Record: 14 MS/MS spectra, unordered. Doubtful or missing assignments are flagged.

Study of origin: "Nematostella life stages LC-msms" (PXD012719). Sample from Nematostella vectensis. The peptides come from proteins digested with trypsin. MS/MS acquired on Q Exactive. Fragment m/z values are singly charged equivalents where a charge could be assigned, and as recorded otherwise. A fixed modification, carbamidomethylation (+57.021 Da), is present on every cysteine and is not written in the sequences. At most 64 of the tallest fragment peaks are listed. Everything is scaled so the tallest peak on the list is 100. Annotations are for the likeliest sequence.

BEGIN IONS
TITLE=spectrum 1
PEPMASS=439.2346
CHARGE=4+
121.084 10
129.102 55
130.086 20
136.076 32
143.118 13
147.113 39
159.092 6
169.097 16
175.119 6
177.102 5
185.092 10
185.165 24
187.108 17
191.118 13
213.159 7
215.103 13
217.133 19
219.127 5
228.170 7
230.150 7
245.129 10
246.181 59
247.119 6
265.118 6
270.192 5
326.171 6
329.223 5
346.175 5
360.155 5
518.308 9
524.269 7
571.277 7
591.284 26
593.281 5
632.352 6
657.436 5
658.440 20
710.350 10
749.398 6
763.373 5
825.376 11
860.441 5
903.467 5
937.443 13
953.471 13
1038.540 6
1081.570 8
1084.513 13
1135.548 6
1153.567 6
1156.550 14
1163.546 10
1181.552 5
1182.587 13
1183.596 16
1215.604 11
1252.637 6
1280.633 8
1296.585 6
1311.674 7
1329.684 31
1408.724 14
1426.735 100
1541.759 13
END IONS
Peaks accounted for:
  147.113 y1 +K
  246.181 y2 +V
  524.269 y4 +YD
  710.350 y5 +W
  825.376 y6 +D
  953.471 y7 +K
  1081.570 y8 +K
  1329.684 y10 +FT
  1426.735 y11 +P
  1541.759 y12 +D
  213.159 b2 +IV
  129.102 y1-H2O
  130.086 y1-NH3
  228.170 y2-H2O
  1311.674 y10-H2O
  1408.724 y11-H2O
  185.165 a2
  187.108 internal VD-CO
  215.103 internal VD
  217.133 internal PF-CO
  230.150 internal TK
  245.129 internal PF
  346.175 internal PFT
  360.155 internal DPF
  136.076 imm Y
  159.092 imm W
Best candidate: IVDPFTKKDWYDVK (99%)
Precursor mass error: +0.4 ppm; Organism: Nematostella vectensis; Measured neutral mass: 1752.909 Da

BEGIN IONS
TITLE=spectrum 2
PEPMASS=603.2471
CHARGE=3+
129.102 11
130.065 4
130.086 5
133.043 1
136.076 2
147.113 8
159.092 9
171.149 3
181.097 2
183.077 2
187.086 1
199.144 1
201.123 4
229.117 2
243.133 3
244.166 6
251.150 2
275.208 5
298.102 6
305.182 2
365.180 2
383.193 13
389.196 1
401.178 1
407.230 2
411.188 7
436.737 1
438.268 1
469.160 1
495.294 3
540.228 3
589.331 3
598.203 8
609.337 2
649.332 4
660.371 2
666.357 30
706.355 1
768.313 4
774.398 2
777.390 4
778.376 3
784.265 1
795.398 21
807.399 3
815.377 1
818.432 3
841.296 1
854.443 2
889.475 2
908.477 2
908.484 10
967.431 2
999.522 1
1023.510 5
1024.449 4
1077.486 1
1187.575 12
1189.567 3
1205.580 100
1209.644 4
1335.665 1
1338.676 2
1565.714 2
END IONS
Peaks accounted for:
  147.113 y1 +K
  244.166 y2 +P
  407.230 y3 +Y
  706.355 y6 +NNA
  807.399 y7 +T
  967.431 y8 +C
  1024.449 y9 +G
  469.160 b4
  598.203 b5 +E
  841.296 b7 +WG
  129.102 y1-H2O
  130.086 y1-NH3
  133.043 imm C(cam)
  136.076 imm Y
  159.092 imm W
Best candidate: HCGNEWGCTNNAYPK (99%)
Precursor mass error: -0.4 ppm; Organism: Nematostella vectensis; Measured neutral mass: 1806.719 Da

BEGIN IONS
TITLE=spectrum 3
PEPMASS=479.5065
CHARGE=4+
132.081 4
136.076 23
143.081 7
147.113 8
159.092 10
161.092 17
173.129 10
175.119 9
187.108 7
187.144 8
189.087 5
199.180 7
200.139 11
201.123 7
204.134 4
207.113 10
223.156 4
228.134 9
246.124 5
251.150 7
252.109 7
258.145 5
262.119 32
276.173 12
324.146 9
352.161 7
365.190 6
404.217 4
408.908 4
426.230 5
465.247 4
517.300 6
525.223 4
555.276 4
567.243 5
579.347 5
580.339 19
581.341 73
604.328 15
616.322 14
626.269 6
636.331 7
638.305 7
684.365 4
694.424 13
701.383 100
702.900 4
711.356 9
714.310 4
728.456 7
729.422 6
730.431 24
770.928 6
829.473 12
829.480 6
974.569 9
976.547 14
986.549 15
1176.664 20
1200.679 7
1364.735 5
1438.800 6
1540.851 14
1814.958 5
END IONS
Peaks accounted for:
  147.113 y1 +K
  404.217 y3 +QE
  517.300 y4 +L
  604.328 y5 +S
  701.383 y6 +P
  829.480 y7 +K
  976.547 y8 +F
  1176.664 y10 +SI
  1540.851 y13 +HNI
  770.928 y13++
  189.087 b2 +TS
  626.269 b5 +WHN
  258.145 y2-H2O
  161.092 a2
  525.223 internal SWHN
  555.276 internal PSLQE
  159.092 imm W
Best candidate: TSWHNISIFKPSLQEK (99%)
Precursor mass error: -1.6 ppm; Organism: Nematostella vectensis; Measured neutral mass: 1913.997 Da

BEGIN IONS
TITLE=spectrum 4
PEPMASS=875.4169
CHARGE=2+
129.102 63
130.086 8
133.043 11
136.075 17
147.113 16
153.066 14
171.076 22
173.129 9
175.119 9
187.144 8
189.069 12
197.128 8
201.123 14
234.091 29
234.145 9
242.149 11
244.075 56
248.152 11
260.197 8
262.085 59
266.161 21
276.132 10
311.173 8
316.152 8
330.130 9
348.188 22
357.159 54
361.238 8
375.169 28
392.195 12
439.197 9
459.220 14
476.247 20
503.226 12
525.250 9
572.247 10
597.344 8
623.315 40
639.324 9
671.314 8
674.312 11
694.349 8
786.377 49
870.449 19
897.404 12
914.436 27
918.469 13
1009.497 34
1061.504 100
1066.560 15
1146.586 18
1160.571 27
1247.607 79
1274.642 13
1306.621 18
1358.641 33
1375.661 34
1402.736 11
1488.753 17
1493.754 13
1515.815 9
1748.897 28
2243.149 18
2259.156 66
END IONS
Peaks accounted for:
  147.113 y1 +K
  234.145 y2 +S
  348.188 y3 +N
  476.247 y4 +Q
  623.315 y5 +F
  786.377 y6 +Y
  914.436 y7 +Q
  1061.504 y8 +F
  1160.571 y9 +V
  1247.607 y10 +S
  1375.661 y11 +Q
  1488.753 y12 +I
  262.085 b2 +CT
  375.169 b3 +I
  503.226 b4 +Q
  129.102 y1-H2O
  130.086 y1-NH3
  459.220 y4-NH3
  897.404 y7-NH3
  1358.641 y11-NH3
  244.075 b2-H2O
  357.159 b3-H2O
  572.247 b5-H2O
  671.314 b6-H2O
  133.043 a1
  234.091 a2
  242.149 internal IQ
  276.132 internal FQ
  439.197 internal FQY
  136.075 imm Y
Best candidate: CTIQSVFQYFQNSK (99%)
Precursor mass error: +0.0 ppm; Organism: Nematostella vectensis; Measured neutral mass: 1748.819 Da

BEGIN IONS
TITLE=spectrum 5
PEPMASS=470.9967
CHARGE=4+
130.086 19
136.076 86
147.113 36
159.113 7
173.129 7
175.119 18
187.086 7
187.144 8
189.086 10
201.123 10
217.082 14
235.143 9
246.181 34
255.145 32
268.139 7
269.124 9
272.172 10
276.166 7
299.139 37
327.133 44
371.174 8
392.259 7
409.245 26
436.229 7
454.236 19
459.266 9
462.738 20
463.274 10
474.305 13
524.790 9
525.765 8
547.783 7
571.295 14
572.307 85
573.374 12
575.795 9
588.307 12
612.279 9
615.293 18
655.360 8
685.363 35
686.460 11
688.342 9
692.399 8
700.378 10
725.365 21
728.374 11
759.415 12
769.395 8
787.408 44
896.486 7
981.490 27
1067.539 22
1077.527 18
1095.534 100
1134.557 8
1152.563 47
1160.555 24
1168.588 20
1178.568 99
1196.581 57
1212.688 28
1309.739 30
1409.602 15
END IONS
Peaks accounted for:
  147.113 y1 +K
  246.181 y2 +V
  409.245 y3 +Y
  572.307 y4 +Y
  547.783 y9++
  454.236 b4
  688.342 b6 +YA
  787.408 b7 +V
  462.738 b8++ +H
  981.490 b9 +G
  1095.534 b10 +N
  1196.581 b11 +T
  130.086 y1-NH3
  268.139 b2-H2O
  269.124 b2-NH3
  436.229 b4-H2O
  769.395 b7-H2O
  1077.527 b10-H2O
  1178.568 b11-H2O
  759.415 a7
  1067.539 a10
  1168.588 a11
  299.139 internal YY-CO
  327.133 internal YY
  136.076 imm Y
Best candidate: ERPAYAVHGNTLYYVK (99%)
Precursor mass error: -0.2 ppm; Organism: Nematostella vectensis; Measured neutral mass: 1879.958 Da

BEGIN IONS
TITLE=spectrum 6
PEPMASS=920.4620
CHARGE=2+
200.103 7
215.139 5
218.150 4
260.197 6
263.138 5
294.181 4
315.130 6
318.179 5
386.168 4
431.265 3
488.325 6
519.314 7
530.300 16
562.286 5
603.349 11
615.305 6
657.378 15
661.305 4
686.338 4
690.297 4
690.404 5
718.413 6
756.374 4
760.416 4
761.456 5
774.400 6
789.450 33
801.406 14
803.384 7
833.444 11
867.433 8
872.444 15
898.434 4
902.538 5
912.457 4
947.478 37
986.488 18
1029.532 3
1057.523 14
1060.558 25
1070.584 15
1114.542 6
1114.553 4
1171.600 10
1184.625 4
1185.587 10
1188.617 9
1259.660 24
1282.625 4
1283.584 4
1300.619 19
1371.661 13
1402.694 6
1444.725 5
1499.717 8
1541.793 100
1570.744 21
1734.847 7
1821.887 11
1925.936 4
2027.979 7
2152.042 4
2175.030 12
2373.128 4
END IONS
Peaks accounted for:
  294.181 y2 +FK
  1499.717 y13
  898.434 b8
  1734.847 y15-H2O
Best candidate: SRPGELEELTTTMTFK (60%); alternatively something else (40%)
Measured neutral mass: 1838.909 Da

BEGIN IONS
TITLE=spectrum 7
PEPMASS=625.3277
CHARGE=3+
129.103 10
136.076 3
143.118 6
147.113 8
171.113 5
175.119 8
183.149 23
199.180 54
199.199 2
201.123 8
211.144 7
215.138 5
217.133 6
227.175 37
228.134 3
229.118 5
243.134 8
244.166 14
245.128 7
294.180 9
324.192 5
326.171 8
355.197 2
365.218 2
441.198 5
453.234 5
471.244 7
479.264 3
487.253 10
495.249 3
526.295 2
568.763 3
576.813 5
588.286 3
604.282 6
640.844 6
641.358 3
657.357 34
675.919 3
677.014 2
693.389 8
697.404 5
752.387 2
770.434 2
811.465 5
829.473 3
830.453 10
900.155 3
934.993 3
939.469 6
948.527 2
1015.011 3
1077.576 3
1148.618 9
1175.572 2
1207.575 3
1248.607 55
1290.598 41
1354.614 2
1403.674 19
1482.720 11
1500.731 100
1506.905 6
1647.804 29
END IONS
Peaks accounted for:
  147.113 y1 +K
  294.180 y2 +F
  365.218 y3 +A
  479.264 y4 +N
  693.389 y6 +TL
  830.453 y7 +H
  1175.572 y10 +DTE
  588.286 y10++
  1290.598 y11 +D
  1403.674 y12 +I
  1500.731 y13 +P
  1647.804 y14 +F
  227.175 b2 +LL
  129.103 y1-H2O
  471.244 y8-H2O++
  1482.720 y13-H2O
  199.180 a2
  183.149 internal PI-CO
  201.123 internal ID-CO
  211.144 internal PI
  215.138 internal TL
  217.133 internal FP-CO
  228.134 internal LN
  229.118 internal ID
  245.128 internal FP
  326.171 internal PID
  441.198 internal PIDD
Best candidate: LLFPIDDTEHTLNAFK (99%)
Precursor mass error: -0.5 ppm; Organism: Nematostella vectensis; Measured neutral mass: 1872.961 Da

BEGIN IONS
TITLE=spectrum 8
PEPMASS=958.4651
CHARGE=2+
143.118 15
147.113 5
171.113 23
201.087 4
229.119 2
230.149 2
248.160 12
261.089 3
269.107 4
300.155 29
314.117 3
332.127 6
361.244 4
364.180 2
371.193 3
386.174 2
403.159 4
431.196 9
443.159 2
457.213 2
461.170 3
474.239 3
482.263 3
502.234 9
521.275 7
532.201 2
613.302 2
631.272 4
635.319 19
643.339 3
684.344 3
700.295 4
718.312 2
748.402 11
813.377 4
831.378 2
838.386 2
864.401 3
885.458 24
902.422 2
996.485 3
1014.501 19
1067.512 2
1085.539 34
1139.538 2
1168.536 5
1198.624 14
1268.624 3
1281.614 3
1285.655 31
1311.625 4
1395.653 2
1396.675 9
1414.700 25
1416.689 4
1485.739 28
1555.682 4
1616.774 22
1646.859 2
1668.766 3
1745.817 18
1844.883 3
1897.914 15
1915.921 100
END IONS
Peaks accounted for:
  147.113 y1 +K
  248.160 y2 +T
  361.244 y3 +L
  521.275 y4 +C
  635.319 y5 +N
  748.402 y6 +I
  885.458 y7 +H
  1014.501 y8 +E
  1085.539 y9 +A
  1198.624 y10 +L
  1285.655 y11 +S
  643.339 y11++
  1414.700 y12 +E
  1485.739 y13 +A
  1616.774 y14 +M
  1745.817 y15 +E
  1844.883 y16 +V
  171.113 b2 +AV
  300.155 b3 +E
  431.196 b4 +M
  502.234 b5 +A
  631.272 b6 +E
  718.312 b7 +S
  902.422 b9 +LA
  1168.536 b11 +EH
  1281.614 b12 +I
  1395.653 b13 +N
  1555.682 b14 +C
  1668.766 b15 +L
  230.149 y2-H2O
  996.485 y8-H2O
  1268.624 y11-NH3
  1396.675 y12-H2O
  864.401 y15-H2O++
  700.295 b7-H2O
  813.377 b8-H2O
  143.118 a2
  474.239 a5
  1915.921 precursor
  201.087 internal AE
  229.119 internal VE
  261.089 internal EM
  314.117 internal EMA-H2O
  332.127 internal EMA
  461.170 internal EMAE
Best candidate: AVEMAESLAEHINCLTK (99%)
Precursor mass error: -1.2 ppm; Organism: Nematostella vectensis; Measured neutral mass: 1914.916 Da

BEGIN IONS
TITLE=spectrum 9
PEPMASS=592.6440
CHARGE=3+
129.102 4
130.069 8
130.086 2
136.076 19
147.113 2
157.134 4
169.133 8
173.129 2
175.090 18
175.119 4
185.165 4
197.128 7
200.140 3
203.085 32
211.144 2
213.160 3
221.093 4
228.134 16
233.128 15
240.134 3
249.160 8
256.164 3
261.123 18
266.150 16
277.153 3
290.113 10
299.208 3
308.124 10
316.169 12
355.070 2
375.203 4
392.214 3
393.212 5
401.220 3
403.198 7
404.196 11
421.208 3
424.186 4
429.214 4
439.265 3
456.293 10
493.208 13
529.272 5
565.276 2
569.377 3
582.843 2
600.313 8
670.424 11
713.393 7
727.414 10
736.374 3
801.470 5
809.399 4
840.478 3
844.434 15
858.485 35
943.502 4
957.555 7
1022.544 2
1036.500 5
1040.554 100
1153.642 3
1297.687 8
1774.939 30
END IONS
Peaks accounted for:
  147.113 y1 +K
  392.214 y4 +SAS
  529.272 y5 +H
  600.313 y6 +A
  713.393 y7 +L
  844.434 y8 +M
  943.502 y9 +V
  1040.554 y10 +P
  1153.642 y11 +I
  1297.687 y13 +GS
  203.085 b2 +MA
  316.169 b3 +L
  736.374 b7
  129.102 y1-H2O
  130.086 y1-NH3
  1022.544 y10-H2O
  175.090 a2
  169.133 internal PV-CO
  197.128 internal PV
  211.144 internal IP
  221.093 internal YG
  249.160 internal LY-CO
  277.153 internal LY
  290.113 internal YGS-H2O
  308.124 internal YGS
  421.208 internal LYGS
  136.076 imm Y
Best candidate: MALYGSIPVMLAHSASK (99%)
Precursor mass error: -0.5 ppm; Organism: Nematostella vectensis; Measured neutral mass: 1774.910 Da

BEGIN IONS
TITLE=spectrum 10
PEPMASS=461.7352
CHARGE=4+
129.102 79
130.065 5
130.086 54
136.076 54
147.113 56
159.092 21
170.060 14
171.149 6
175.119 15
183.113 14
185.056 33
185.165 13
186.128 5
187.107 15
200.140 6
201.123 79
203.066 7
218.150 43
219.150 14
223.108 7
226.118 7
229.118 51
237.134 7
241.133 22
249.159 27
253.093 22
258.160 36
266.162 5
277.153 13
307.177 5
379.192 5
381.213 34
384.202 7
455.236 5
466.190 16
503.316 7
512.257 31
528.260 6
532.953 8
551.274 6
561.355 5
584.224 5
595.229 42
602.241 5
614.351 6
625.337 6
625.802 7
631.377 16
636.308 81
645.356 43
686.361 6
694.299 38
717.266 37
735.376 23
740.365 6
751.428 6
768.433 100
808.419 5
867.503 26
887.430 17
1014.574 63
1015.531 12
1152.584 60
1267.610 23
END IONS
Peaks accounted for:
  147.113 y1 +K
  218.150 y2 +A
  503.316 y5 +TAI
  631.377 y6 +Q
  768.433 y7 +H
  867.503 y8 +V
  1014.574 y9 +F
  686.361 y12++ +EDI
  602.241 b5
  717.266 b6 +D
  129.102 y1-H2O
  130.086 y1-NH3
  200.140 y2-H2O
  201.123 y2-NH3
  614.351 y6-NH3
  584.224 b5-H2O
  203.066 a2
  384.202 internal FVH
  512.257 internal FVHQ
Best candidate: DDNKEDIFVHQTAIAK (99%)
Precursor mass error: +0.3 ppm; Organism: Nematostella vectensis; Measured neutral mass: 1842.912 Da

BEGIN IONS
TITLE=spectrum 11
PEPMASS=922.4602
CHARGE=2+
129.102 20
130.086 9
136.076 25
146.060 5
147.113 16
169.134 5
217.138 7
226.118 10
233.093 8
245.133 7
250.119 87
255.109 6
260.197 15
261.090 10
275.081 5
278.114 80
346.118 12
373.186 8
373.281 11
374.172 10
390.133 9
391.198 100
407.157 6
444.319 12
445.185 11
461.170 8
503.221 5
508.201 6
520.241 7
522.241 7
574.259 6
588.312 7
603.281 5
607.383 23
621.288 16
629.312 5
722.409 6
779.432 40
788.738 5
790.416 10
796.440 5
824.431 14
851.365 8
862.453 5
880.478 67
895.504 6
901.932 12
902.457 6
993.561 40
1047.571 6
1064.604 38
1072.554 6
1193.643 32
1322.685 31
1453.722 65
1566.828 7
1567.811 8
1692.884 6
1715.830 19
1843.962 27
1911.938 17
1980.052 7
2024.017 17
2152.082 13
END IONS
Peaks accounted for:
  147.113 y1 +K
  260.197 y2 +I
  373.281 y3 +L
  444.319 y4 +A
  607.383 y5 +Y
  722.409 y6 +D
  779.432 y7 +G
  880.478 y8 +T
  993.561 y9 +I
  1064.604 y10 +A
  1193.643 y11 +E
  1322.685 y12 +E
  1453.722 y13 +M
  278.114 b2 +NY
  391.198 b3 +I
  522.241 b4 +M
  851.365 b7 +EEA
  129.102 y1-H2O
  130.086 y1-NH3
  1047.571 y10-NH3
  261.090 b2-NH3
  373.186 b3-H2O
  374.172 b3-NH3
  250.119 a2
  217.138 internal IM-CO
  245.133 internal IM
  390.133 internal MEE
  407.157 internal GDYA
  461.170 internal MEEA
  503.221 internal IMEE
  136.076 imm Y
Best candidate: NYIMEEAITGDYALIK (99%)
Precursor mass error: -0.8 ppm; Organism: Nematostella vectensis; Measured neutral mass: 1842.906 Da

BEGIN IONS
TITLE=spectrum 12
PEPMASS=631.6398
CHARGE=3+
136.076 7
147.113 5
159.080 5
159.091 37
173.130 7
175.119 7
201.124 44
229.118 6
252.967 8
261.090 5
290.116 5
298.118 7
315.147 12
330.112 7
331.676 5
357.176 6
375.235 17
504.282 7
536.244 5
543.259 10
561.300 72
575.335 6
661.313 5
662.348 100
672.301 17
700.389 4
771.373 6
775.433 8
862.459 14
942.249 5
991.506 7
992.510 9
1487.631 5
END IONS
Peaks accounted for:
  175.119 y1 +R
  375.235 y3 +SL
  504.282 y4 +E
  561.300 y5 +G
  662.348 y6 +T
  331.676 y6++
  775.433 y7 +L
  862.459 y8 +S
  991.506 y9 +E
  229.118 b2 +DI
  543.259 b4 +WQ
  672.301 b5 +E
  771.373 b6 +V
  201.124 a2
  261.090 internal ME
  315.147 internal WQ
  357.176 internal QEV
  159.091 imm W
Best candidate: DIWQEVMESLTGESLR (99%)
Precursor mass error: -0.5 ppm; Organism: Nematostella vectensis; Measured neutral mass: 1891.898 Da

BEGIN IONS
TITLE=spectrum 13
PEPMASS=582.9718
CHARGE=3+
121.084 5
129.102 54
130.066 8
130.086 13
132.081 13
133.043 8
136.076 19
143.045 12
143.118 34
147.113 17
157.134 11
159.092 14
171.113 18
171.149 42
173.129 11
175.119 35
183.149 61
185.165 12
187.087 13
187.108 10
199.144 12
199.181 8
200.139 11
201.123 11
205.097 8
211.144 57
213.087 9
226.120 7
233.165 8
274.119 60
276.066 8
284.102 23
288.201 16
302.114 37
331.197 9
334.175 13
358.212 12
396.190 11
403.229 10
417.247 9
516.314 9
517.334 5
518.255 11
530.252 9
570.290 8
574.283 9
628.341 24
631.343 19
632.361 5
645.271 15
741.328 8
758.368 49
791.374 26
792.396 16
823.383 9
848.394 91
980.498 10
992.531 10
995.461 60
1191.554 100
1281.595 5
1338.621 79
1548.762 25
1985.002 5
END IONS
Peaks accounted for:
  147.113 y1 +K
  517.334 y4 +KLE
  632.361 y5 +D
  1191.554 y10
  1338.621 y11 +F
  1548.762 y13 +PI
  199.144 b2 +VV
  129.102 y1-H2O
  130.086 y1-NH3
  130.066 y2-NH3++
  171.149 a2
  358.212 internal PIF
  570.290 internal PIFPD
Best candidate: VVPIFPDMSEDKLEK (90%)
Precursor mass error: +1.5 ppm; Organism: Nematostella vectensis; Measured neutral mass: 1745.894 Da

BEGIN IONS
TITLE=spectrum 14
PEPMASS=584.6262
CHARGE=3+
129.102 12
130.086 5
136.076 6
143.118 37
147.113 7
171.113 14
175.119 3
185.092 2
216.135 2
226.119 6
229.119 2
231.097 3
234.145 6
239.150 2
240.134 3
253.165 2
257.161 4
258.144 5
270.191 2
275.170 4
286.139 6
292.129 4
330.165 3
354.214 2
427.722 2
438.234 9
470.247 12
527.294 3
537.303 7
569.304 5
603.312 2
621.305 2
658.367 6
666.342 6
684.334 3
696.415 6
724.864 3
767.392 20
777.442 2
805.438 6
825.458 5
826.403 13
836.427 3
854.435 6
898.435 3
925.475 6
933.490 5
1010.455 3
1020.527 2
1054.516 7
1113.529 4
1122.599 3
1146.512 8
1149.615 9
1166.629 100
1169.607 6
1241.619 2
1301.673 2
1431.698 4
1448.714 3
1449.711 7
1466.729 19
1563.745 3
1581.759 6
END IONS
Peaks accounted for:
  147.113 y1 +K
  275.170 y2 +Q
  438.234 y3 +Y
  537.303 y4 +V
  666.342 y5 +E
  767.392 y6 +T
  898.435 y7 +M
  1113.529 y9 +NT
  1241.619 y10 +K
  1466.729 y12 +PQ
  1581.759 y13 +D
  171.113 b2 +GI
  286.139 b3 +D
  854.435 b8
  427.722 b8++
  129.102 y1-H2O
  130.086 y1-NH3
  257.161 y2-H2O
  1448.714 y12-H2O
  1449.711 y12-NH3
  724.864 y12-H2O++
  1563.745 y13-H2O
  836.427 b8-H2O
  143.118 a2
  258.144 a3
  226.119 internal PQ
  229.119 internal ID
  231.097 internal TE
  292.129 internal YQ
  330.165 internal TEV
  354.214 internal PQK
  569.304 internal PQKNT
  136.076 imm Y
Best candidate: GIDPQKNTMTEVYQK (99%)
Precursor mass error: +0.4 ppm; Organism: Nematostella vectensis; Measured neutral mass: 1750.857 Da